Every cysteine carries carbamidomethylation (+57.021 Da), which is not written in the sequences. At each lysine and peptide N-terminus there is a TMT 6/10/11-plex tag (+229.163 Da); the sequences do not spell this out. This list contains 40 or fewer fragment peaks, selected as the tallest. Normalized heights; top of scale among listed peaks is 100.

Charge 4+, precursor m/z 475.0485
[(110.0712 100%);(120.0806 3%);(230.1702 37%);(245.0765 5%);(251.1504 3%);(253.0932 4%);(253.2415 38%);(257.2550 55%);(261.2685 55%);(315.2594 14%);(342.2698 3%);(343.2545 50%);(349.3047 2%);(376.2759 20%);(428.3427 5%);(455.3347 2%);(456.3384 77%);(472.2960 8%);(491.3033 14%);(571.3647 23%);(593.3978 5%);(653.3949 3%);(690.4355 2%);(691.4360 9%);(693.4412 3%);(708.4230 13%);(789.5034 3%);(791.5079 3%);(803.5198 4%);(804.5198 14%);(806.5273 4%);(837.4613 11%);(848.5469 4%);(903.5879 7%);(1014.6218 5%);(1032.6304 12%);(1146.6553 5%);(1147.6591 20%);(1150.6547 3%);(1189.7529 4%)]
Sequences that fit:
1. ILHN[Deamidated]EVLKDK 99%
PTMs: deamidation on N4
Precursor error: -0.2 ppm
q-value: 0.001
Order not fixed by the main ion series: V6-K8
Assignments: 110.0712 is imm. H | 456.3384 is b2 | 343.2545 is b1 | 230.1702 is cleaved tag | 376.2759 is y1 | 315.2594 is a1 | 491.3033 is y2 | 708.4230 is b4 | 837.4613 is b5 | 428.3427 is a2 | 245.0765 is int. N[Deamidated]E | 593.3978 is b3 | 253.0932 is int. HN[Deamidated] | 1189.7529 is y6 | 251.1504 is int. LH

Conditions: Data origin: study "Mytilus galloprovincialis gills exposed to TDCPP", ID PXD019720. Sample source (organism): Mytilus galloprovincialis. Sample conditions: run type: fraction series; material: gills; mixed conditions: control, solvent control (acetone) and TDCPP 10 µg/L at 7 and 28 days; extract: high pH reversed-phase peptide fraction; fraction: fraction 5. Protease used: trypsin. Data were collected on LTQ Orbitrap Elite.